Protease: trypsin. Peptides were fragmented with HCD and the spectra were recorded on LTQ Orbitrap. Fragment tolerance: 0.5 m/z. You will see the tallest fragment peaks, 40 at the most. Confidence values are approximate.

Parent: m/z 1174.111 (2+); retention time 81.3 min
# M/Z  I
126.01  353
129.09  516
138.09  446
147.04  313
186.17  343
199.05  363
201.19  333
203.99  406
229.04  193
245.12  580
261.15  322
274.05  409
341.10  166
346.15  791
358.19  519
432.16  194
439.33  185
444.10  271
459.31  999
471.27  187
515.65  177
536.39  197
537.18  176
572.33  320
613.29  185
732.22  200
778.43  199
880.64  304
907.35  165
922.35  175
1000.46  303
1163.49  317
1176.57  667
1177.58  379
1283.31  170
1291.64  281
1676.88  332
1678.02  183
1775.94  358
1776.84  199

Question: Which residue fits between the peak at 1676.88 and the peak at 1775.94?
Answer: The peaks are 99.06 apart, matching valine (V) with residue mass 99.07.

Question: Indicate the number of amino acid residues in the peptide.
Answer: It contains 21 residues.

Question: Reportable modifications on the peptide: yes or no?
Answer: None.

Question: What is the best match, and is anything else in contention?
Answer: TPFLLVGTQVDLRDDSNTVEK (confident, 99%)

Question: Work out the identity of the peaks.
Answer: [(129.09, "y1-H2O"), (147.04, "y1"), (199.05, "b2"), (346.15, "b3"), (358.19, "y3-NH3"), (459.31, "b4"), (572.33, "b5"), (778.43, "b14++"), (907.35, "y8"), (1176.57, "y10"), (1177.58, "y10 isotope"), (1291.64, "y11"), (1676.88, "y15"), (1678.02, "y15 isotope"), (1775.94, "y16"), (1776.84, "y16 isotope")]

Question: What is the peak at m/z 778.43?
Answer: m/z 778.43 is due to b14++, that is, the first 14 residues (TPFLLVGTQVDLRD), charge 2+.

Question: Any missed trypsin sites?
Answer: Cleavage was missed after R13, for a total of 1.

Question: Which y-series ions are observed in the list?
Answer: y1, y8, y10, y11, y15 and y16.